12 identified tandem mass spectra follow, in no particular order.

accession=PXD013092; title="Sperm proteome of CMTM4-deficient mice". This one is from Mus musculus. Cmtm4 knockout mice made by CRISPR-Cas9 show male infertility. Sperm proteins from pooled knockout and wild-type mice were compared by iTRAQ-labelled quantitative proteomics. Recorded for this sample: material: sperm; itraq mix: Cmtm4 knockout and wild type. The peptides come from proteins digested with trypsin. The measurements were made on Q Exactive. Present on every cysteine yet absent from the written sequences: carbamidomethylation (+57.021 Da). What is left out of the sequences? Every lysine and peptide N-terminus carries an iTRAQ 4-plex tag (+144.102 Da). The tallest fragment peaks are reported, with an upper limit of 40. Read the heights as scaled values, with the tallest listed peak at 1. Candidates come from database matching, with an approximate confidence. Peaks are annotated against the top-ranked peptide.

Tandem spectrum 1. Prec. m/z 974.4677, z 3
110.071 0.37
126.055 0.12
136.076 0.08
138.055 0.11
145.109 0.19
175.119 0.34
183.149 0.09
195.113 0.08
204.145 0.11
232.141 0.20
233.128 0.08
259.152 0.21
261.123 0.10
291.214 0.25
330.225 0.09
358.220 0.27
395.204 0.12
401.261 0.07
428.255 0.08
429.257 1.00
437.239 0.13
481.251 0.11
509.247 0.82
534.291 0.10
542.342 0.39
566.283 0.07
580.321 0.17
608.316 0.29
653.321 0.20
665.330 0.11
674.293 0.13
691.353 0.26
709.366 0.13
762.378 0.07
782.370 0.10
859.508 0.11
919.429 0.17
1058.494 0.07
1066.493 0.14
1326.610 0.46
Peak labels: 175.119 -> y1 +R; 653.321 -> y5; 782.370 -> y6 +E; 919.429 -> y7 +H; 1066.493 -> y8 +F; 1326.610 -> y10 +PY; 1058.494 -> y17^2; 232.141 -> b1 +S; 395.204 -> b2 +Y; 509.247 -> b3 +N; 608.316 -> b4 +V; 709.366 -> b5 +T; 691.353 -> b5-H2O; 204.145 -> a1; 481.251 -> a3; 580.321 -> a4; 195.113 -> PP internal; 233.128 -> PY-CO internal; 261.123 -> PY internal; 437.239 -> PPIE internal; 534.291 -> PPPIE internal; 566.283 -> PPIEE internal; 674.293 -> PYFHE internal; 110.071 -> imm H; 136.076 -> imm Y; 145.109 -> tag ion
Likeliest peptide: SYNVTPPPIEESHPYFHEIYSDR - 0.99
Modifications: only the fixed ones
Formula: C131[13C]3H189N32[15N]O41
Precursor error: +0.8 ppm
Residues whose order the peaks leave open: P7-H13, P14-Y15, I19-D22

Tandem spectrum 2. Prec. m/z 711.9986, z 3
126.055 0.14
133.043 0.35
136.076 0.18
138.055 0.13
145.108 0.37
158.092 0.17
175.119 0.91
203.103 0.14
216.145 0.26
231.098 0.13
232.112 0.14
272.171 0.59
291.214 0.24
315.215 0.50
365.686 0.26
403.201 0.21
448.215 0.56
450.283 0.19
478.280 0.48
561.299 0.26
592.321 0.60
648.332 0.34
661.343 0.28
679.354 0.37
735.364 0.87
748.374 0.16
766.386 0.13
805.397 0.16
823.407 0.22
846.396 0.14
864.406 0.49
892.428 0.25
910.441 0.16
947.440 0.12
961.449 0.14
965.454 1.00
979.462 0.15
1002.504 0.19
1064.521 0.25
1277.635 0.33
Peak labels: 175.119 -> y1 +R; 448.215 -> y4 +GSE; 561.299 -> y5 +L; 648.332 -> y6 +S; 735.364 -> y7 +S; 864.406 -> y8 +E; 965.454 -> y9 +T; 1064.521 -> y10 +V; 216.145 -> b1 +A; 315.215 -> b2 +V; 478.280 -> b3 +Y; 592.321 -> b4 +N; 679.354 -> b5 +S; 766.386 -> b6 +S; 823.407 -> b7 +G; 910.441 -> b8 +S; 158.092 -> y1-NH3; 846.396 -> y8-H2O; 947.440 -> y9-H2O; 661.343 -> b5-H2O; 748.374 -> b6-H2O; 805.397 -> b7-H2O; 892.428 -> b8-H2O; 450.283 -> a3; 203.103 -> TE-CO internal; 231.098 -> TE internal; 133.043 -> imm C(cam); 136.076 -> imm Y; 145.108 -> tag ion
Likeliest peptide: AVYNSSGSCVTESSLGSER - 0.99
Modifications: only the fixed ones
Formula: C83[13C]3H140N25[15N]O35S
Precursor error: -1.2 ppm
Residues whose order the peaks leave open: G16-E18

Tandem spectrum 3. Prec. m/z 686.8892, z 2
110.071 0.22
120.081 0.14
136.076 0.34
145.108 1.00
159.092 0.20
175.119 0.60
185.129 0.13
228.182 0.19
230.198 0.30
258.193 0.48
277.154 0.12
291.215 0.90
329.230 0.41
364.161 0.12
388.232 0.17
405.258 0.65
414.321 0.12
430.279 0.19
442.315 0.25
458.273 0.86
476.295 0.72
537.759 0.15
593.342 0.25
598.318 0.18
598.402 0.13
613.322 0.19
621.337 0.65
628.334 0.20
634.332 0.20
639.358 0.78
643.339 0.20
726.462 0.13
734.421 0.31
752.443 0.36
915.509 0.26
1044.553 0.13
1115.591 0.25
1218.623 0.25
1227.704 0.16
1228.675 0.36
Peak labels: 291.215 -> y1 +K; 405.258 -> y2 +N; 476.295 -> y3 +A; 639.358 -> y4 +Y; 752.443 -> y5 +L; 915.509 -> y6 +Y; 1044.553 -> y7 +E; 1115.591 -> y8 +A; 258.193 -> b1 +L; 329.230 -> b2 +A; 458.273 -> b3 +E; 621.337 -> b4 +Y; 734.421 -> b5 +L; 388.232 -> y2-NH3; 230.198 -> a1; 430.279 -> a3; 593.342 -> a4; 277.154 -> YL internal; 136.076 -> imm Y; 145.108 -> tag ion
Likeliest peptide: LAEYLYANK - 0.99
Modifications: only the fixed ones
Formula: C59[13C]6H101N13[15N]2O17
Precursor error: -0.2 ppm
Residues whose order the peaks leave open: none

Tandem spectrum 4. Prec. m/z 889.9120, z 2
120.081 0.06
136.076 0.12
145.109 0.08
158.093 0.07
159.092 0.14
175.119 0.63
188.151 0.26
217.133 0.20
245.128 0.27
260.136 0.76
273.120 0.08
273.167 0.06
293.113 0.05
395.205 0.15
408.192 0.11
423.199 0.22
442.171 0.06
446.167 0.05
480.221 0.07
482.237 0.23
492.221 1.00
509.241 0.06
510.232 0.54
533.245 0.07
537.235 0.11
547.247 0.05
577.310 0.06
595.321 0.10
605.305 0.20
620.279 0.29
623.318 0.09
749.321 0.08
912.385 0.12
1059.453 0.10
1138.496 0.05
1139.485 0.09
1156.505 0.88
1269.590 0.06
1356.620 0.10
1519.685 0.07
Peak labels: 175.119 -> y1 +R; 533.245 -> y4 +GWD; 620.279 -> y5 +S; 749.321 -> y6 +E; 912.385 -> y7 +Y; 1059.453 -> y8 +F; 1156.505 -> y9 +P; 1269.590 -> y10 +L; 1356.620 -> y11 +S; 1519.685 -> y12 +Y; 260.136 -> b1 +D; 423.199 -> b2 +Y; 510.232 -> b3 +S; 623.318 -> b4 +L; 158.093 -> y1-NH3; 273.120 -> y2-NH3; 1138.496 -> y9-H2O; 1139.485 -> y9-NH3; 492.221 -> b3-H2O; 605.305 -> b4-H2O; 395.205 -> a2; 482.237 -> a3; 595.321 -> a4; 217.133 -> PF-CO internal; 245.128 -> PF internal; 293.113 -> YE internal; 408.192 -> PFY internal; 446.167 -> SGWD internal; 537.235 -> PFYE internal; 120.081 -> imm F; 136.076 -> imm Y; 159.092 -> imm W; 145.109 -> tag ion
Likeliest peptide: DYSLPFYESGWDR - 0.99
Modifications: only the fixed ones
Formula: C80[13C]3H111N18[15N]O25
Precursor error: +1.4 ppm
Residues whose order the peaks leave open: G10-D12

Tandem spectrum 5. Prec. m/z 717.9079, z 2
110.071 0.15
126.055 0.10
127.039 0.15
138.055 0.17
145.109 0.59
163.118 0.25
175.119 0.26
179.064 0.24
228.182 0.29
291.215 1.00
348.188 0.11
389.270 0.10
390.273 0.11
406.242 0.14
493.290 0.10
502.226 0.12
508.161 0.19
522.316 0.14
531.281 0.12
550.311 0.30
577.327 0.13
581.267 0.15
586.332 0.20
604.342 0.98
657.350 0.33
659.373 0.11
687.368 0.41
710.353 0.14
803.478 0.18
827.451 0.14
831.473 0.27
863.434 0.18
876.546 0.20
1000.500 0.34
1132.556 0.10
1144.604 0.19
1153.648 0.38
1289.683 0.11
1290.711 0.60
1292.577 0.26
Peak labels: 291.215 -> y1 +K; 406.242 -> y2 +D; 604.342 -> y4 +PT; 876.546 -> y5 +K; 1153.648 -> y8 +GGY; 577.327 -> y8^2; 831.473 -> b5; 1144.604 -> b8 +PTD; 586.332 -> y4-H2O; 803.478 -> a5; 493.290 -> GYK internal; 550.311 -> GGYK internal; 110.071 -> imm H; 145.109 -> tag ion
Likeliest peptide: HGGYKPTDK - 0.99
Modifications: only the fixed ones
Formula: C56[13C]9H103N16[15N]3O17
Precursor error: +1.4 ppm
Residues whose order the peaks leave open: G2-Y4, P6-T7

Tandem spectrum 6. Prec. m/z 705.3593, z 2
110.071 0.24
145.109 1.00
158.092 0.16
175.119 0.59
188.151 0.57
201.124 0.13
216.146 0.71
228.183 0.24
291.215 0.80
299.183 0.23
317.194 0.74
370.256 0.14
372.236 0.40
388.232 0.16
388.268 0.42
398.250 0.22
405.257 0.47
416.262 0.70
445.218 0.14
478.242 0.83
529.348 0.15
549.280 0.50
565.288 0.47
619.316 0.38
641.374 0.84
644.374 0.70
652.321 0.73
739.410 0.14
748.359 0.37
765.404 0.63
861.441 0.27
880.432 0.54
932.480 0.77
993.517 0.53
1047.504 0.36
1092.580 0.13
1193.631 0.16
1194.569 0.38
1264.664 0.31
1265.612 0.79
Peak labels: 175.119 -> y1 +R; 619.316 -> y6; 748.359 -> y7 +E; 861.441 -> y8 +I; 932.480 -> y9 +A; 1047.504 -> y10 +D; 1194.569 -> y11 +F; 216.146 -> b1 +A; 478.242 -> b3 +FD; 549.280 -> b4 +A; 158.092 -> y1-NH3; 188.151 -> a1; 145.109 -> tag ion
Likeliest peptide: AFDAIESAQSAR - 0.99
Modifications: only the fixed ones
Formula: C57[13C]3H96N17[15N]O21
Precursor error: -2.0 ppm
Residues whose order the peaks leave open: S7-A11

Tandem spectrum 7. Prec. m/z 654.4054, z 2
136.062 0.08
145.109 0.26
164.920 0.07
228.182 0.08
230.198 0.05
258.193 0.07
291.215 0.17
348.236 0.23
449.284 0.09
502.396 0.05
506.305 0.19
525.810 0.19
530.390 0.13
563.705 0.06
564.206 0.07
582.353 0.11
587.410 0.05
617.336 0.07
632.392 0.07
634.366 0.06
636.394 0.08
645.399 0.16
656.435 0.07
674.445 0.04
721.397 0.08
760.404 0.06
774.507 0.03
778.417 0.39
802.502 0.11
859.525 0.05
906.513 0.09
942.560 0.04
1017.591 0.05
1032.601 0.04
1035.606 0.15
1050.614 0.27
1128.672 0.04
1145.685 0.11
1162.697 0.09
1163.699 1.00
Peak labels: 291.215 -> y1 +K; 348.236 -> y2 +G; 449.284 -> y3 +T; 506.305 -> y4 +G; 634.366 -> y5 +Q; 721.397 -> y6 +S; 778.417 -> y7 +G; 1050.614 -> y8 +K; 525.810 -> y8^2; 258.193 -> b1 +L; 530.390 -> b2 +K; 587.410 -> b3 +G; 674.445 -> b4 +S; 802.502 -> b5 +Q; 859.525 -> b6 +G; 1017.591 -> b8 +TG; 617.336 -> y5-NH3; 760.404 -> y7-H2O; 1032.601 -> y8-H2O; 656.435 -> b4-H2O; 942.560 -> b7-H2O; 230.198 -> a1; 502.396 -> a2; 774.507 -> a5; 645.399 -> prec-H2O^2; 145.109 -> tag ion
Likeliest peptide: LKGSQGTGK - 0.99
Modifications: only the fixed ones
Formula: C48[13C]9H102N15[15N]3O16
Precursor error: +2.2 ppm
Residues whose order the peaks leave open: none

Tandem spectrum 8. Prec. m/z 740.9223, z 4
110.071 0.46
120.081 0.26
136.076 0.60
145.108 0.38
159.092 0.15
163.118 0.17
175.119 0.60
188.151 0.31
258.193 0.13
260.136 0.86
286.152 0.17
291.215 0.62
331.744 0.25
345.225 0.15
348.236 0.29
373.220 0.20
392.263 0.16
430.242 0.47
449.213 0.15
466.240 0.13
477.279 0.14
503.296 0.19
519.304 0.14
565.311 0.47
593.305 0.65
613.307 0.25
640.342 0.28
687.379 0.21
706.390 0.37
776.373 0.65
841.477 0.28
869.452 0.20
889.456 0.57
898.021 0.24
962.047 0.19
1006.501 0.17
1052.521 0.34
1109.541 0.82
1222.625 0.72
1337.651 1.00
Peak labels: 291.215 -> y1 +K; 348.236 -> y2 +G; 477.279 -> y3 +E; 640.342 -> y4 +Y; 841.477 -> b13^2; 898.021 -> b14^2 +L; 962.047 -> b15^2 +Q; 136.076 -> imm Y; 145.108 -> tag ion
Likeliest peptide: TKPVTGNLRPEEALQALTIYEGK - 0.90
Modifications: only the fixed ones
Formula: C124[13C]9H222N33[15N]3O39
Precursor error: -3.6 ppm
Residues whose order the peaks leave open: T1-A13, A16-I19

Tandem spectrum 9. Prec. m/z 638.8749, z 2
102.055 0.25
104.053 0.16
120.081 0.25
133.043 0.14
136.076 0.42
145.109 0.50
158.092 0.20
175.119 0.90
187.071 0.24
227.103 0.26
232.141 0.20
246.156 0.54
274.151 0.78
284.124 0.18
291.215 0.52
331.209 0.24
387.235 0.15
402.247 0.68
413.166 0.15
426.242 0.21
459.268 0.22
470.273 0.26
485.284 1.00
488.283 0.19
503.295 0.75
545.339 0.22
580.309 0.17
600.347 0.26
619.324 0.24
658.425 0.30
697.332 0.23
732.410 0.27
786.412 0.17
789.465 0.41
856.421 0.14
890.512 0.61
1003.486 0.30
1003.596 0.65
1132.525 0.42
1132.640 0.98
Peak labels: 175.119 -> y1 +R; 545.339 -> y5; 658.425 -> y6 +I; 789.465 -> y7 +M; 890.512 -> y8 +T; 1003.596 -> y9 +L; 274.151 -> b1 +E; 387.235 -> b2 +L; 488.283 -> b3 +T; 619.324 -> b4 +M; 732.410 -> b5 +I; 158.092 -> y1-NH3; 470.273 -> b3-H2O; 246.156 -> a1; 102.055 -> imm E; 104.053 -> imm M; 145.109 -> tag ion
Likeliest peptide: ELTMIVTGIR - 0.99
Modifications: only the fixed ones
Formula: C53[13C]3H101N14[15N]O16S
Precursor error: +0.8 ppm
Residues whose order the peaks leave open: V6-I9

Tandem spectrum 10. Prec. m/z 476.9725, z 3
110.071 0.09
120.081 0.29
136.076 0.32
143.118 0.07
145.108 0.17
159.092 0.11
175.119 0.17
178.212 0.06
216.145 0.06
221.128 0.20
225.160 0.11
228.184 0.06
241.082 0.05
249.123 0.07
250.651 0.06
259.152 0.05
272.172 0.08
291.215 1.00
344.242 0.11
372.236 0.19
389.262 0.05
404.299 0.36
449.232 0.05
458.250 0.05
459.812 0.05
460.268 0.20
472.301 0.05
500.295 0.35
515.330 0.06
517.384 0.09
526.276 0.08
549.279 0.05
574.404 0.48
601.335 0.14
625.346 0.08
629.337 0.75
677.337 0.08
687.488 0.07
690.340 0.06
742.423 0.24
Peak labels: 291.215 -> y1 +K; 404.299 -> y2 +I; 517.384 -> y3 +L; 574.404 -> y4 +G; 687.488 -> y5 +I; 259.152 -> b2 +GG; 372.236 -> b3 +I; 500.295 -> b4 +Q; 629.337 -> b5 +E; 742.423 -> b6 +L; 472.301 -> a4; 145.108 -> tag ion
Likeliest peptide: GGIQELIGLIK - 0.99
Modifications: only the fixed ones
Formula: C60[13C]6H117N15[15N]2O17
Precursor error: +0.1 ppm
Residues whose order the peaks leave open: G1-G2

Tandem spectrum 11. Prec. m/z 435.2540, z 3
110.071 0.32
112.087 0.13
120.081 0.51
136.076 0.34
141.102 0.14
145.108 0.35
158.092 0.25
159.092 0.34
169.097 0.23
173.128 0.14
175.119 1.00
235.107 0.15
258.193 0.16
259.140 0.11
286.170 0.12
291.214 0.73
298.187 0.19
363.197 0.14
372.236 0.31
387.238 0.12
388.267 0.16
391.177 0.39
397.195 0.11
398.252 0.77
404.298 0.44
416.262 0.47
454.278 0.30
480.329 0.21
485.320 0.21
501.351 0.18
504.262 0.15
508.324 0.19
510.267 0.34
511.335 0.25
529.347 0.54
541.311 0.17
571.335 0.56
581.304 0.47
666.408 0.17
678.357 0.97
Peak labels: 175.119 -> y1 +R; 363.197 -> y3 +ST; 510.267 -> y4 +F; 581.304 -> y5 +A; 678.357 -> y6 +P; 258.193 -> b1 +L; 416.262 -> b3 +GT; 529.347 -> b4 +L; 158.092 -> y1-NH3; 259.140 -> y2-NH3; 398.252 -> b3-H2O; 511.335 -> b4-H2O; 388.267 -> a3; 501.351 -> a4; 141.102 -> PA-CO internal; 169.097 -> PA internal; 235.107 -> FS internal; 112.087 -> imm R-NH3; 120.081 -> imm F; 145.108 -> tag ion
Likeliest peptide: LGTLPPAFSTR - 0.99
Modifications: only the fixed ones
Formula: C57[13C]3H98N15[15N]O16
Precursor error: -1.2 ppm
Residues whose order the peaks leave open: G2-T3, S9-T10

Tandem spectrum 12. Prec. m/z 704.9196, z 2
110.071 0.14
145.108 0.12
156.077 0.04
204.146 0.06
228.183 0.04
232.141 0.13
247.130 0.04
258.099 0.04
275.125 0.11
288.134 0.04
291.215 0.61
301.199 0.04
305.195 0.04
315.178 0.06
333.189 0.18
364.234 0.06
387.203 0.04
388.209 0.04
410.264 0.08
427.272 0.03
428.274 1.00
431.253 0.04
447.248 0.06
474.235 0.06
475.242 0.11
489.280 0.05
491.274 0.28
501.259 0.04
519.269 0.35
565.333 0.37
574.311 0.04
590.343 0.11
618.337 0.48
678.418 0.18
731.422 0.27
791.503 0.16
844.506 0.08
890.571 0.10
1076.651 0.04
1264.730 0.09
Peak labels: 291.215 -> y1 +K; 428.274 -> y2 +H; 565.333 -> y3 +H; 678.418 -> y4 +L; 791.503 -> y5 +I; 890.571 -> y6 +V; 1076.651 -> y7 +W; 232.141 -> b1 +S; 333.189 -> b2 +T; 519.269 -> b3 +W; 618.337 -> b4 +V; 731.422 -> b5 +I; 844.506 -> b6 +L; 410.264 -> y2-H2O; 315.178 -> b2-H2O; 501.259 -> b3-H2O; 204.146 -> a1; 305.195 -> a2; 491.274 -> a3; 590.343 -> a4; 247.130 -> HH-CO internal; 275.125 -> HH internal; 288.134 -> TW internal; 364.234 -> ILH internal; 387.203 -> TWV internal; 388.209 -> LHH internal; 110.071 -> imm H; 145.108 -> tag ion
Likeliest peptide: STWVILHHK - 0.99
Modifications: only the fixed ones
Formula: C61[13C]6H105N17[15N]2O14
Precursor error: +1.1 ppm
Residues whose order the peaks leave open: none